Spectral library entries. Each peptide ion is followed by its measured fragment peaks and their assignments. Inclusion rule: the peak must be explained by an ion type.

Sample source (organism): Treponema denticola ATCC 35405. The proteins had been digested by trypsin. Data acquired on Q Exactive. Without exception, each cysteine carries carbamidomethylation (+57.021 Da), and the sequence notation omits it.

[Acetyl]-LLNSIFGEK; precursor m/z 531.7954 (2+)
120.081 31 immonium F
128.107 76 a1
129.102 23 y1-H2O
130.086 14 y1-NH3
147.113 27 y1
156.102 5 b1
183.113 9 internal SI-H2O
201.123 100 internal SI
202.082 4 internal NS
233.165 23 internal IF-CO
241.191 20 a2
258.144 14 y2-H2O
261.159 37 internal IF
276.155 13 y2
315.166 12 y3-H2O
333.176 15 y3
480.245 22 y4
680.361 6 y6
794.402 11 y7
Confidence in the match: good, 90%